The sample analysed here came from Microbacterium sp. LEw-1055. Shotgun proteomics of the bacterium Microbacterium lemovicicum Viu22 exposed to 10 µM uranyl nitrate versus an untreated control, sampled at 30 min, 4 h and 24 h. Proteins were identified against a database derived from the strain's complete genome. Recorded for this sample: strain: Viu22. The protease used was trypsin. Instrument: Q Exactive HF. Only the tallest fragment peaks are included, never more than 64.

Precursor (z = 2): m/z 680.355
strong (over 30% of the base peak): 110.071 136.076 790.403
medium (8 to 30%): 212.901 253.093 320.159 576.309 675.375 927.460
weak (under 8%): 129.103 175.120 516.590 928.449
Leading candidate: VGYLHDVSGVTRG (0.99)
Molecular formula: C59H94N18O19 | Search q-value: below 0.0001 | Order not shown by the fragments: V1-Y3, S8-G9, V10-G13
Annotated peaks: 136.076 = imm. Y | 110.071 = imm. H | 790.403 = y8 | 320.159 = b3 | 675.375 = y7 | 927.460 = y9 | 253.093 = int. HD | 576.309 = y6 | 928.449 = b9 | 129.103 = a2